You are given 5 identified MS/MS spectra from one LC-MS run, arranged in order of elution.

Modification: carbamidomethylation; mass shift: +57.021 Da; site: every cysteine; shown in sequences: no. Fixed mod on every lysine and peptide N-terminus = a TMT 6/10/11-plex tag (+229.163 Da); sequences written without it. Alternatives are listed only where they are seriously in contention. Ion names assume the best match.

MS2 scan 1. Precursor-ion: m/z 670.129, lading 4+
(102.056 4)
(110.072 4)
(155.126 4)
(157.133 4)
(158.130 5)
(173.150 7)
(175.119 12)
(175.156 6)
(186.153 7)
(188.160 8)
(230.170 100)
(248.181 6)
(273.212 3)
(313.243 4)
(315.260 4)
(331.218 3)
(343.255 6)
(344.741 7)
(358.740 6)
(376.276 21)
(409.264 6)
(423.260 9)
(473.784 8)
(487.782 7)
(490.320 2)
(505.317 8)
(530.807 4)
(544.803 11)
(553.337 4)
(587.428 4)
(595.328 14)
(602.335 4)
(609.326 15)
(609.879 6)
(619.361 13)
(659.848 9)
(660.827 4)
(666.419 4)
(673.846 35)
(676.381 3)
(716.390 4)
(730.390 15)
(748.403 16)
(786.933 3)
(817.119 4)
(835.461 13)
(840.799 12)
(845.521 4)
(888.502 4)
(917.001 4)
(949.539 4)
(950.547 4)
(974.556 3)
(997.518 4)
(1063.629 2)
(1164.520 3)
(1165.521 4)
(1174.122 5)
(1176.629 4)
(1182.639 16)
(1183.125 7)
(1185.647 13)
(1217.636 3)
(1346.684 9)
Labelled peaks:
- 376.28: y1
- 505.32: y2
- 619.36: y3
- 748.40: y4
- 553.34: y5²⁺
- 609.88: y6²⁺
- 666.42: y7²⁺
- 917.00: y11²⁺
- 587.43: b1
- 358.74: b2²⁺
- 845.52: b3
- 423.26: b3²⁺
- 974.56: b4
- 487.78: b4²⁺
- 544.80: b5²⁺
- 1217.64: b6
- 609.33: b6²⁺
- 1346.68: b7
- 673.85: b7²⁺
- 730.39: b8²⁺
- 786.93: b9²⁺
- 602.34: y3-NH3
- 102.06: immonium E
- 230.17: intact tag
Shortlist:
#1 KEEENEEILKENEK [99%]
Modifications: only the fixed ones
Neutral mass: 2676.487 Da

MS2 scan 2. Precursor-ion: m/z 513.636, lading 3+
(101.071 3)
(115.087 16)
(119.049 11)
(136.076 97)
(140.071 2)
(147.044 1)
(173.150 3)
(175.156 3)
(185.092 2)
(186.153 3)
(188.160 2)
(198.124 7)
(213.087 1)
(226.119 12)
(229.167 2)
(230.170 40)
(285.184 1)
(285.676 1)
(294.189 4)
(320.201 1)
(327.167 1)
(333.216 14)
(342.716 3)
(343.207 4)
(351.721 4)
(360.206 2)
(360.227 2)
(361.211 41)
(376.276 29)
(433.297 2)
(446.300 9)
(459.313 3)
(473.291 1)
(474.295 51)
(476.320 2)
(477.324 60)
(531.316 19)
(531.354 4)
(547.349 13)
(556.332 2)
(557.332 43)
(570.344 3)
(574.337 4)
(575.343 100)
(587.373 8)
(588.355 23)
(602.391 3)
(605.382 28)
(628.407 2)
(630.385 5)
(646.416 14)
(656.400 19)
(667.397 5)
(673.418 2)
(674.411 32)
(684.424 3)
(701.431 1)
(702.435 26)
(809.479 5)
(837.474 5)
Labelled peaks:
- 376.28: y1
- 477.32: y2
- 605.38: y3
- 702.44: y4
- 351.72: y4²⁺
- 361.21: b1
- 474.30: b2
- 575.34: b3
- 674.41: b4
- 837.47: b5
- 459.31: y2-H2O
- 587.37: y3-H2O
- 588.36: y3-NH3
- 294.19: y3-H2O²⁺
- 684.42: y4-H2O
- 342.72: y4-H2O²⁺
- 343.21: y4-NH3²⁺
- 557.33: b3-H2O
- 656.40: b4-H2O
- 333.22: a1
- 446.30: a2
- 547.35: a3
- 646.42: a4
- 809.48: a5
- 198.12: int. PQ-CO
- 226.12: int. PQ
- 327.17: int. PQT
- 101.07: immonium Q
- 136.08: immonium Y
- 230.17: intact tag
Shortlist:
#1 MLTVYPQTK [99%]
Modifications: only the fixed ones
Neutral mass: 1537.886 Da

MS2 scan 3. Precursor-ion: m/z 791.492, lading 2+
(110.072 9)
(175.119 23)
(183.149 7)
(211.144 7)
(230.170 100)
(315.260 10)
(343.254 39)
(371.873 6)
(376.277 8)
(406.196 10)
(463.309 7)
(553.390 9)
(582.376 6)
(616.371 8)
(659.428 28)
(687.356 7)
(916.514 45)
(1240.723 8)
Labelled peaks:
- 376.28: y1
- 463.31: y2
- 659.43: y4
- 916.51: y6
- 343.25: b1
- 553.39: b3
- 315.26: a1
- 183.15: int. PL-CO
- 211.14: int. PL
- 230.17: intact tag
Shortlist:
#1 LPLLPCPVSK [99%]
Modifications: only the fixed ones
Neutral mass: 1580.969 Da

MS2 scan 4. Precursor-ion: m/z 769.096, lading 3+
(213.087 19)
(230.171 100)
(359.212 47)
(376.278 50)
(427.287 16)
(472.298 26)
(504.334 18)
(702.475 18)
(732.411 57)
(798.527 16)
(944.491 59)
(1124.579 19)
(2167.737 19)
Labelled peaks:
- 376.28: y1
- 504.33: y2
- 702.48: y4
- 359.21: b1
- 472.30: b2
- 732.41: b4
- 944.49: b6
- 1124.58: b8-H2O
- 213.09: int. PD
- 230.17: intact tag
Shortlist:
#1 ELPYPDPTIGQYVVQK [90%]
Modifications: only the fixed ones
Neutral mass: 2304.266 Da

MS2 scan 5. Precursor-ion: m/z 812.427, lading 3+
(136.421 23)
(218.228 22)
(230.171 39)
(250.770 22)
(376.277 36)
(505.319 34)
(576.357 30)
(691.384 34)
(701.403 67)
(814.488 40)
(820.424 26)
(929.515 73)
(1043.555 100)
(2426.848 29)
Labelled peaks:
- 376.28: y1
- 505.32: y2
- 576.36: y3
- 691.38: y4
- 820.42: y5
- 701.40: b4
- 814.49: b5
- 929.52: b6
- 1043.56: b7
- 230.17: intact tag
Shortlist:
#1 IQTELDNVSCLLEDAEK [99%]
Modifications: only the fixed ones
Neutral mass: 2434.259 Da

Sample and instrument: The sample was taken from Danio rerio. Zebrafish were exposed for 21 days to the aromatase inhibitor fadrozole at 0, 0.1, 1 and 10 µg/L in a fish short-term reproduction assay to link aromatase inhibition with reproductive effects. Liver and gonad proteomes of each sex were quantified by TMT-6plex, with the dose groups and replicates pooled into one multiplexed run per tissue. The peptides result from digestion with trypsin. Spectra from Q Exactive.